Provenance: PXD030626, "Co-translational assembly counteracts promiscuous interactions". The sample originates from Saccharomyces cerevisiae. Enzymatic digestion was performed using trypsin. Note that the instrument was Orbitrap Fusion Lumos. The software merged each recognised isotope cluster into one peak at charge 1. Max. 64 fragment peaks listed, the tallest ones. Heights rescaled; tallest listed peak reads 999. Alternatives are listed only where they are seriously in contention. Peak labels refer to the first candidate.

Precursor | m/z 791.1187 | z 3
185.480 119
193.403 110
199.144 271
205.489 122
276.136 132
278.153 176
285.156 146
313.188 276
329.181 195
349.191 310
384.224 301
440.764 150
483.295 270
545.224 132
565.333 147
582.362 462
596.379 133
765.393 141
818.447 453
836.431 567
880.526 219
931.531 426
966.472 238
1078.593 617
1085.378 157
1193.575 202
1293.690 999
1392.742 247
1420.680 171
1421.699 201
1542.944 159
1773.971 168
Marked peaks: 278.153: y2+ | 349.191: y3+ | 818.447: y7+ | 931.531: y8+ | 1078.593: y9+ | 1293.690: y12+ | 199.144: b2+ | 313.188: b3+ | 483.295: b5+ | 582.362: b6+ | 880.526: b10+ | 565.333: b6-NH3+ | 285.156: int NVA | 384.224: int VNVA
Candidate: VVNVAVIGAGVVGSAFLDQLLAMK (high, 99%)
Modified residues: none; Monoisotopic mass: 2370.3345 Da; Precursor mass error: -0.1 ppm; Bond coverage: 11 of 23; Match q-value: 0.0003; Source protein: Homoserine dehydrogenase (HOM6, P31116); Measured neutral mass: 2370.334 Da; Order not shown by the fragments: V4-A5, I7-G10, G13-A15, D18-L21, M23-K24